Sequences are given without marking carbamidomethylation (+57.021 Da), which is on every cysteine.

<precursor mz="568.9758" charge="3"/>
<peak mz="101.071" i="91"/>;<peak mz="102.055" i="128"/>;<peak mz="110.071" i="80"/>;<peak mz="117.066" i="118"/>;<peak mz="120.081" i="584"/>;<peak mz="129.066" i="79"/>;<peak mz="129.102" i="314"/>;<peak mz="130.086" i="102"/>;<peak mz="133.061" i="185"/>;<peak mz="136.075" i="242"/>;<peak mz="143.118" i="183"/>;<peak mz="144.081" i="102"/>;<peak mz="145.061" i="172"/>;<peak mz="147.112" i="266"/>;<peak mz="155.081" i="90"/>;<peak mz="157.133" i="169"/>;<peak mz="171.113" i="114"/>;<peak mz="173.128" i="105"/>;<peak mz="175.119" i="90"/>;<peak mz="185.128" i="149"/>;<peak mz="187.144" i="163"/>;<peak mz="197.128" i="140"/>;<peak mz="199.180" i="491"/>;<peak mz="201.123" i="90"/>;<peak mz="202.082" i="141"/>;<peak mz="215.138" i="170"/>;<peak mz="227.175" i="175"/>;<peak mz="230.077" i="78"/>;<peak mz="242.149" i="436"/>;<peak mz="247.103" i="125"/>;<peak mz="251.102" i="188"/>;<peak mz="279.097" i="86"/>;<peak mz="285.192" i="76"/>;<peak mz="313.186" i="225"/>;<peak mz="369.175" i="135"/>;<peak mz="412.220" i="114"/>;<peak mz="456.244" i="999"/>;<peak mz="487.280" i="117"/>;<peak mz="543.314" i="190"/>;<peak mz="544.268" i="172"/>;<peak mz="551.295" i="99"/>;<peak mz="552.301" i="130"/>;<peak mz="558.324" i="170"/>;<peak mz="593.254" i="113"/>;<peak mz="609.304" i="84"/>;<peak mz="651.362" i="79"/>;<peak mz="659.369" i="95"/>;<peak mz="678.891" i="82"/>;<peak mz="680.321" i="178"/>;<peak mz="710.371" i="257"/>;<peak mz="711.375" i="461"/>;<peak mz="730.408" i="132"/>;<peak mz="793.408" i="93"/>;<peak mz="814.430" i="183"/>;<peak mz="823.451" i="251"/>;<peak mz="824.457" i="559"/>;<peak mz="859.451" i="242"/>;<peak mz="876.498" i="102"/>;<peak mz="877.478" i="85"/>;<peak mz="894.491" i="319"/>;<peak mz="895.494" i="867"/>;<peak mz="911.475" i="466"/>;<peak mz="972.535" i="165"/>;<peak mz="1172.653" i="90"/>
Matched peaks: y1 (147.112); y5 (558.324); y6 (659.369); y7 (730.408); y8 (859.451); y9 (972.535); y10²⁺ (543.314); y11 (1172.653); y13²⁺ (678.891); b2 (145.061); b3 (202.082); y1-H2O (129.102); y1-NH3 (130.086); a2 (117.066); imm E (102.055); imm F (120.081)
Proposed peptides:
1. SGGFALSLIEATPADKK, 0.99
Theoretical neutral mass: 1703.9094 Da | Cleavages seen: 11 of 16 | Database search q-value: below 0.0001 | Observed mass: 1703.906 Da | Order not shown by the fragments: S1-G2, A5-L6, P13-K16
Probably co-isolated: AGIALTDTFVK, charge 2, m/z 568.32; its peaks: b2 (129.066); b3 (242.149); b4 (313.186); y6 (710.371); y7 (823.451); y8 (894.491)

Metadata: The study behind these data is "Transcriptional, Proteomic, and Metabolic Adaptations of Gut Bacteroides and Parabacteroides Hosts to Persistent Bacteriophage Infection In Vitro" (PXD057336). The sample was digested using trypsin. Instrument used: Orbitrap Exploris 480. Fragmentation used: HCD.